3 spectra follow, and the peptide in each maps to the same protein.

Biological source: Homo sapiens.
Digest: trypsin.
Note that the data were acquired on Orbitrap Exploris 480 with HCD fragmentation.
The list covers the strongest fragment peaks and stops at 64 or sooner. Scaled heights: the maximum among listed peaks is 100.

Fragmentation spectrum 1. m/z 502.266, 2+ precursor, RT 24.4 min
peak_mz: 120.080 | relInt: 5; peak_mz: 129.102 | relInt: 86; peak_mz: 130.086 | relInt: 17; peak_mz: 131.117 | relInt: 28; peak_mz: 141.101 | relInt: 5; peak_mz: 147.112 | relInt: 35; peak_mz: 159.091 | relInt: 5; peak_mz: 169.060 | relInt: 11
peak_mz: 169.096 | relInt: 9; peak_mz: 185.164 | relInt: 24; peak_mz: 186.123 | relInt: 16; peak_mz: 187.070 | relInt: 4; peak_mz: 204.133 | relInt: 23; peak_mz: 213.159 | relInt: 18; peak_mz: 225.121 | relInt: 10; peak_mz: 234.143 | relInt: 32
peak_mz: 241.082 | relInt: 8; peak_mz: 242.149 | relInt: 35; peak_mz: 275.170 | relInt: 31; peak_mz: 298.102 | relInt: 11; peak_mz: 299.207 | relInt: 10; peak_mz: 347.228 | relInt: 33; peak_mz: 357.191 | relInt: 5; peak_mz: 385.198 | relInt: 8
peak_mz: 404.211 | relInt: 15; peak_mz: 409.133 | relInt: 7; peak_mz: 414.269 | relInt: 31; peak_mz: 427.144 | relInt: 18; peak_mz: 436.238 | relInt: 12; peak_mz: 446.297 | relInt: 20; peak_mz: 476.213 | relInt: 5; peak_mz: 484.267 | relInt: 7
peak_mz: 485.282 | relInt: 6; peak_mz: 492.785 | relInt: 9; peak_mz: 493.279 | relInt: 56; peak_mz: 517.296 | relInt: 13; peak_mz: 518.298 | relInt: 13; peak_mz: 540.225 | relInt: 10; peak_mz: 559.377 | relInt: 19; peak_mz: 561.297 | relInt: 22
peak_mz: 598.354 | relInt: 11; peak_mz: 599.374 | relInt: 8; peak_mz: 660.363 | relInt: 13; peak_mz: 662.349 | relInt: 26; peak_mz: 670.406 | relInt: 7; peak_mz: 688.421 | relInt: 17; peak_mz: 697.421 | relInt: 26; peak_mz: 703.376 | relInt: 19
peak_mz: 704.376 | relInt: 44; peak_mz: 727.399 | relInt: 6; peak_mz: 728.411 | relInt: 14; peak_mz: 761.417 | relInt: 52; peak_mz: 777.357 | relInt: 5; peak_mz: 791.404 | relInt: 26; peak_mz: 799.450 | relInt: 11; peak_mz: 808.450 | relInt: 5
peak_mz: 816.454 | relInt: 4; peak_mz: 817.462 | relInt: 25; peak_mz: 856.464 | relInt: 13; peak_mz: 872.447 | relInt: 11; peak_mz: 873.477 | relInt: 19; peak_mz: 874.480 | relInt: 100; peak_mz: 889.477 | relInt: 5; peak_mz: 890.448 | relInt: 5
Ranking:
- EGEELVLSK (99%)
Ions assigned: 147.112: y1 | 234.143: y2 | 347.228: y3 | 446.297: y4 | 559.377: y5 | 688.421: y6 | 817.462: y7 | 874.480: y8 | 187.070: b2 | 129.102: y1-H2O | 130.086: y1-NH3 | 670.406: y6-H2O | 799.450: y7-H2O | 856.464: y8-H2O | 169.060: b2-H2O | 298.102: b3-H2O | 427.144: b4-H2O | 540.225: b5-H2O
Looks chimeric with: LQVTM[Oxidation]PGIK/2 at m/z 501.78, with 242.149: b2 | 414.269: y4 | 662.349: y6 | 761.417: y7 | 889.477: y8

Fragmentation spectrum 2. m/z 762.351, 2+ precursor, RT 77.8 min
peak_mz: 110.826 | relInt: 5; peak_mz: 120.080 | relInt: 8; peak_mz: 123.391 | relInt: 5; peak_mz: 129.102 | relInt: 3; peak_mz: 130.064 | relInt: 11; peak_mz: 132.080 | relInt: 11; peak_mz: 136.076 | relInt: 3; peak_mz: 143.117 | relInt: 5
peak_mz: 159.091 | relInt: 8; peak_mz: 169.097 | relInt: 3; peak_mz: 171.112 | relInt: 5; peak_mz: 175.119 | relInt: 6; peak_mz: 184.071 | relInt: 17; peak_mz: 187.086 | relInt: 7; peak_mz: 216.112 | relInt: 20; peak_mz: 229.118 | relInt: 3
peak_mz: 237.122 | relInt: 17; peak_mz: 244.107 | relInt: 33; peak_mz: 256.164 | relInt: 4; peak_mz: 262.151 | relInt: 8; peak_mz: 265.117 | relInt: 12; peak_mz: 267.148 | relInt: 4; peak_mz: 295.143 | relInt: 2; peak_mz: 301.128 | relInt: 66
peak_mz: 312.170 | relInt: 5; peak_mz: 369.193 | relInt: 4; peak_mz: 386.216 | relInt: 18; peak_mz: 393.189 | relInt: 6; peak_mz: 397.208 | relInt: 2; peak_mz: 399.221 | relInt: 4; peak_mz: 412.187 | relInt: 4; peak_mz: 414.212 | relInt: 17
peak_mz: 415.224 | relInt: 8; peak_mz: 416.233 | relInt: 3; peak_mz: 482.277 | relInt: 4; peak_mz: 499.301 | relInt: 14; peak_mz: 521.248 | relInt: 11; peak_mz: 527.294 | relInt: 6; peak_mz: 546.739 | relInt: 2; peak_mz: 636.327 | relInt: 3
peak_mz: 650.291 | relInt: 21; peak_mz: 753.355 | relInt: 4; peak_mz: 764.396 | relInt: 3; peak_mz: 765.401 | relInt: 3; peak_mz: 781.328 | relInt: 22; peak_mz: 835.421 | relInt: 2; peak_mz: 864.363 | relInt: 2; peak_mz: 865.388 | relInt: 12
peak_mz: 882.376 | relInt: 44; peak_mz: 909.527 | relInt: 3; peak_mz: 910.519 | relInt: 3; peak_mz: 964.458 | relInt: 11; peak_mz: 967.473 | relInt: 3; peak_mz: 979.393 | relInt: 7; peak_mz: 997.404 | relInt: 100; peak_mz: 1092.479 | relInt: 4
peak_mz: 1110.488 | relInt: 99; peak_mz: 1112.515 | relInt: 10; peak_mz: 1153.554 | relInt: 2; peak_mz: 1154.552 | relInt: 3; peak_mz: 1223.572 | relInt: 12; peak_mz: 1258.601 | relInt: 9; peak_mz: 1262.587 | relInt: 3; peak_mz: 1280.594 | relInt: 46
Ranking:
- GWGLLDTMEQMSR (99%)
Ions assigned: 175.119: y1 | 262.151: y2 | 393.189: y3 | 521.248: y4 | 650.291: y5 | 781.328: y6 | 882.376: y7 | 997.404: y8 | 1110.488: y9 | 1223.572: y10 | 1280.594: y11 | 244.107: b2 | 301.128: b3 | 414.212: b4 | 527.294: b5 | 864.363: y7-H2O | 979.393: y8-H2O | 1092.479: y9-H2O | 546.739: y9-H2O²⁺ | 1262.587: y11-H2O | 216.112: a2 | 386.216: a4 | 499.301: a5 | 143.117: internal GL-CO | 171.112: internal GL | 229.118: internal LD | 399.221: internal GLLD | 159.091: imm. W

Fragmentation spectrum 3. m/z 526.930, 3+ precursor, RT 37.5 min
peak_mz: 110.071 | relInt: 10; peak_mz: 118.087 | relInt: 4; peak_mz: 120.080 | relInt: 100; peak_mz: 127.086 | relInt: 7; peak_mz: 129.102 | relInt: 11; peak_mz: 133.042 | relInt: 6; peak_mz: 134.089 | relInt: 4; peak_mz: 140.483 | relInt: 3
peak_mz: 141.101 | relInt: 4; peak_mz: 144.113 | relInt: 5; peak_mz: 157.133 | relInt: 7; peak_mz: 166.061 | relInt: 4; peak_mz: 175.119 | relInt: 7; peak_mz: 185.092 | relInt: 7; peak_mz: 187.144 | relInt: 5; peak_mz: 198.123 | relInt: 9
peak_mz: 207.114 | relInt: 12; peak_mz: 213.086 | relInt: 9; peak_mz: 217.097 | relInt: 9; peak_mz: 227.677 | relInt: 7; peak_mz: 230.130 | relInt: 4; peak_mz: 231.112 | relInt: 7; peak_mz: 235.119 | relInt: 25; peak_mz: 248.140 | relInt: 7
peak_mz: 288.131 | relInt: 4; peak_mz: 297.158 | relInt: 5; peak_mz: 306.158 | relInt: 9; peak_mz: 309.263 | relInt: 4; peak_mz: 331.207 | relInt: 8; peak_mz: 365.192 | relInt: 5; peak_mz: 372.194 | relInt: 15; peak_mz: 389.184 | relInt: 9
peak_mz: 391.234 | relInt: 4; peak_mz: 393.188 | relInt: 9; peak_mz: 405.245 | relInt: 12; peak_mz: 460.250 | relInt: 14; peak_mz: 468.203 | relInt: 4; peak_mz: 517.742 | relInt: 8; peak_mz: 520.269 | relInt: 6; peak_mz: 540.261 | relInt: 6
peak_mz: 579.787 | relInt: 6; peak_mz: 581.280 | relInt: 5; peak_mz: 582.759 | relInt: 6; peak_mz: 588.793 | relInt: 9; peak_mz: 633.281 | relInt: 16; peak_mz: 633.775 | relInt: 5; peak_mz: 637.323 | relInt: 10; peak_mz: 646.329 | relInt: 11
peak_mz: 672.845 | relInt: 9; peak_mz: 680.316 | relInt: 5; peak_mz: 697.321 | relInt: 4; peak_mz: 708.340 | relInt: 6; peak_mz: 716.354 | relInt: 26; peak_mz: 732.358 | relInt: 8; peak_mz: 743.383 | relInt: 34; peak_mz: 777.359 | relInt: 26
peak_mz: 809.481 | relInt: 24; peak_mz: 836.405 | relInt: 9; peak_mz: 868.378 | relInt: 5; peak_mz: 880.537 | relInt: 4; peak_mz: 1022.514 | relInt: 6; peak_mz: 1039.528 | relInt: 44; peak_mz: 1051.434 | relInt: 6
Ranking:
- FSAPHPAQPWEGVR (99%)
Ions assigned: 175.119: y1 | 331.207: y3 | 460.250: y4 | 646.329: y5 | 743.383: y6 | 372.194: y6²⁺ | 1039.528: y9 | 520.269: y9²⁺ | 588.793: y10²⁺ | 637.323: y11²⁺ | 672.845: y12²⁺ | 716.354: y13²⁺ | 540.261: b5 | 708.340: b7 | 836.405: b8 | 579.787: y10-H2O²⁺ | 217.097: b2-H2O | 288.131: b3-H2O | 207.114: a2 | 235.119: internal PH | 306.158: internal APH | 393.188: internal SAPH | 110.071: imm. H | 120.080: imm. F

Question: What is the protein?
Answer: Carboxylesterase 3 (CES3, Q6UWW8).

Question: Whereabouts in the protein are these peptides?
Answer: FSAPHPAQPWEGVR (75-88), EGEELVLSK (297-305), GWGLLDTMEQMSR (355-367).

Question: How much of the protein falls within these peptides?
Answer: Of 571 residues, they cover 36 (6%).